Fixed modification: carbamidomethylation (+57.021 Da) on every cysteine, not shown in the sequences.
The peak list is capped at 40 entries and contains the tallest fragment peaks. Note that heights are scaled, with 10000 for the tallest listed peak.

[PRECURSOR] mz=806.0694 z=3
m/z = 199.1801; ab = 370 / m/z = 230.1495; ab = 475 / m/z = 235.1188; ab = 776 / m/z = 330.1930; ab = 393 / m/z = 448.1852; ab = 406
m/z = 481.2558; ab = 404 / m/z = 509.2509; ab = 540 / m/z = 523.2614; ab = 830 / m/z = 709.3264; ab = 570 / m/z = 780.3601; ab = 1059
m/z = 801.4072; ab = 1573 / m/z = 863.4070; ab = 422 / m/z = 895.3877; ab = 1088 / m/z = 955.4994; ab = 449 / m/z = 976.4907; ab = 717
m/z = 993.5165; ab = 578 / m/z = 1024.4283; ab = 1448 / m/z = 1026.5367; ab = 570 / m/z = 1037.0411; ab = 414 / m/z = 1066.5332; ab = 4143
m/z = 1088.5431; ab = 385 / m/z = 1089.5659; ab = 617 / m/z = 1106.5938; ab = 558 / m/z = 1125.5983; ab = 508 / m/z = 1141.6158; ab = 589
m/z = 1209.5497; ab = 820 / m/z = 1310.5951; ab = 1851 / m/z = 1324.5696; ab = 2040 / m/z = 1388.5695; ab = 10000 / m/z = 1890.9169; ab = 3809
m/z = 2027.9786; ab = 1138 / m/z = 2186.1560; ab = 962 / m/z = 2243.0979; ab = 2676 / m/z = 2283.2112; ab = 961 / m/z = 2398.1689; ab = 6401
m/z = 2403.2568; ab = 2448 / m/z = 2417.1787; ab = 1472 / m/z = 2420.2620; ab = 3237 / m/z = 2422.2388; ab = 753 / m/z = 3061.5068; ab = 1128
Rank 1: QLFHPEQLITGKEDAAS(fo)NYAR, 0.85; else other, 0.15
Calculated mass: 2415.1819 Da
Mass error: +1.9 ppm
Matched intensity: 27%
Bonds covered: 10 of 20
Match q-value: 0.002
From protein: Tubulin alpha-3E chain (TUBA3E, Q6PEY2)
Location: 85-105
Protein's organism: Homo sapiens
Residues whose order the peaks leave open: Q1-F3, P5-L8, G11-K12, A16-S17, N18-R21
Ions assigned: 509.2509 b4-NH3; 523.2614 y4; 709.3264 y6; 780.3601 y7; 863.4070 b7-NH3; 895.3877 y8; 976.4907 b8-NH3; 993.5165 b8; 1024.4283 y9; 1089.5659 b9-NH3; 1106.5938 b9; 1209.5497 y11; 1310.5951 y12; 1890.9169 y17; 2027.9786 y18

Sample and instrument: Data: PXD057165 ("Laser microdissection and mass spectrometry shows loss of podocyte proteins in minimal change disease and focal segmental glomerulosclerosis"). The sample analysed here came from Homo sapiens. Conditions of this sample: material: kidney glomeruli (laser-microdissected, FFPE biopsy); clinical group: membranous nephropathy. Digestion of the proteins employed trypsin. Acquired on Q Exactive.